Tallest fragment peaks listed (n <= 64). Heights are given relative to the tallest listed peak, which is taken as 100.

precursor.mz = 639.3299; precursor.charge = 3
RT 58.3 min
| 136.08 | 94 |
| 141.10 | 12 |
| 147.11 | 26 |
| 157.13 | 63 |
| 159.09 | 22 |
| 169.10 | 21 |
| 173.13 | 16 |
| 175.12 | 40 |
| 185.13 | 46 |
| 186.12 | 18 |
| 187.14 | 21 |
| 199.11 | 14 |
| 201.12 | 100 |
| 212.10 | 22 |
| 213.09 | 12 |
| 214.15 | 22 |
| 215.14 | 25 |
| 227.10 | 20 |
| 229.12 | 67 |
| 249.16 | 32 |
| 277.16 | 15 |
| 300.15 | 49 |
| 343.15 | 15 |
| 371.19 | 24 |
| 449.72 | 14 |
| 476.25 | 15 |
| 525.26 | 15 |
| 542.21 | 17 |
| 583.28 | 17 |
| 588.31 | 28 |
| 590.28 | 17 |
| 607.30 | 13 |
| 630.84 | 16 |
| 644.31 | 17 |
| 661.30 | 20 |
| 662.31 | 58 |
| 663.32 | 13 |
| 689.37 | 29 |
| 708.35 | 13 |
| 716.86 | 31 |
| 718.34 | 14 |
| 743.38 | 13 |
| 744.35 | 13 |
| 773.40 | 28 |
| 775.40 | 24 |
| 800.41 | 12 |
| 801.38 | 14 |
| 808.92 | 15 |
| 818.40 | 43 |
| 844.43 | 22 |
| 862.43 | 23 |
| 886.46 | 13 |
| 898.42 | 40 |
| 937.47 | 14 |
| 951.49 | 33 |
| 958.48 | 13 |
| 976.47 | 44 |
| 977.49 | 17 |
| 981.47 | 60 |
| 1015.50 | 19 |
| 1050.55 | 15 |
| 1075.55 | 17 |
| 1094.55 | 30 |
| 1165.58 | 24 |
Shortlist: {"DLAALGDK(cam)VNSLGETAER": 0.80, "DLAALGD(cam)KVNSLGETAER": 0.05}
Positional isomers that this scan does not fully resolve.
Species: Homo sapiens
Observed mass: 1914.968 Da
Ion assignments for the first candidate: {"a2": 201.12, "b2": 229.12, "y6": 662.31, "b3": 300.15, "y9": 976.47, "y1": 175.12, "y13++": 716.86, "y14++": 773.40, "b4": 371.19, "y7": 775.40, "y8": 862.43, "y16++": 844.43, "y6-H2O": 644.31, "y10": 1075.55, "y11++": 630.84, "y4": 476.25, "y15++": 808.92, "y13-NH3++": 708.35, "y9-H2O": 958.48, "y15-NH3++": 800.41}

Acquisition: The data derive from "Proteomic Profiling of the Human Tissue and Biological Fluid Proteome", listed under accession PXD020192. Species: Homo sapiens. Peptides were produced with trypsin as the protease. Fragmentation was carried out by HCD, with Q Exactive HF as the instrument.